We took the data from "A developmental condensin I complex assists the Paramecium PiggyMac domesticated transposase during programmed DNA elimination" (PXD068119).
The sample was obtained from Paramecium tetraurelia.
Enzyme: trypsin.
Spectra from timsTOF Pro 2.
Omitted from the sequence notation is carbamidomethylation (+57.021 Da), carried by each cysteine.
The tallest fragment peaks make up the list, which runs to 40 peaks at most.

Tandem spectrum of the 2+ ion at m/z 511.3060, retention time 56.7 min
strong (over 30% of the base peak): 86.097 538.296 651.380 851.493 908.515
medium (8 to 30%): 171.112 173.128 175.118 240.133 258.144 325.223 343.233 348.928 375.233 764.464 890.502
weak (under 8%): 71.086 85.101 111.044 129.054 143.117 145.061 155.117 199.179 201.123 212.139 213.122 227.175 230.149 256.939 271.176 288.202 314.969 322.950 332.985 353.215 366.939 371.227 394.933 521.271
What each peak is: 175.118: y1 +R, 288.202: y2 +L, 375.233: y3 +S, 538.296: y4 +Y, 651.380: y5 +L, 764.464: y6 +I, 851.493: y7 +S, 908.515: y8 +G, 171.112: b2 +IG, 258.144: b3 +S, 371.227: b4 +I, 271.176: y2-NH3, 521.271: y4-NH3, 890.502: y8-H2O, 240.133: b3-H2O, 353.215: b4-H2O, 143.117: a2, 230.149: a3, 343.233: a4, 145.061: GS internal, 173.128: SI-CO internal, 199.179: IL-CO internal, 201.123: SI internal, 227.175: IL internal, 86.097: imm L/I
ID: IGSILYSLR
Certainty: very high, 99%
Molecular formula: C47H80N12O13
Error: +0.7 ppm
Bonds covered: 8 of 8
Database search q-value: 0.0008
From protein: Chromosome undetermined scaffold_11, whole genome shotgun sequence (GSPATT00001149001, A0BIC4)
Taxon: Paramecium tetraurelia
Residues the ladder does not order: none